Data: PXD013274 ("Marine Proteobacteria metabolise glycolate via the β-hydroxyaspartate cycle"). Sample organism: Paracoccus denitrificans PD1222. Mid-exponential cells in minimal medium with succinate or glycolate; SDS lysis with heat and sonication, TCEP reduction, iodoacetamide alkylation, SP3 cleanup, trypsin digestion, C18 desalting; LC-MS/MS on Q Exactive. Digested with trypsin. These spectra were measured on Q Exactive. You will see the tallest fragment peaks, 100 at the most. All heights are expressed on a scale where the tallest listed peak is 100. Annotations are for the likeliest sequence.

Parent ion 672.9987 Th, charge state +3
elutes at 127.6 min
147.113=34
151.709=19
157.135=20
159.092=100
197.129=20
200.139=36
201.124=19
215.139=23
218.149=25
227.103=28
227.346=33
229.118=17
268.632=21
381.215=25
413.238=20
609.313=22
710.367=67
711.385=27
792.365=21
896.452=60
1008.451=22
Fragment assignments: 147.113 = y(1)+ +K | 218.149 = y(2)+ +A | 381.215 = y(3)+ +Y | 710.367 = y(6)+ +TDI | 896.452 = y(7)+ +W | 1008.451 = b(9)+ | 200.139 = y(2)-H2O+ | 201.124 = y(2)-NH3+ | 227.103 = PE internal | 229.118 = DI internal | 159.092 = W immonium
First choice: ESPEPPLEELWTDIYAK
Est. probability: 0.90
Modifications: none
Chemical formula: C93H137N19O31
Calculated monoisotopic mass: 2015.9728 Da
Error: +0.7 ppm
Matched intensity: 66%
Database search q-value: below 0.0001
Taxon: Paracoccus denitrificans
Neutral mass: 2015.974 Da
Order not shown by the fragments: E1-E9, T12-I14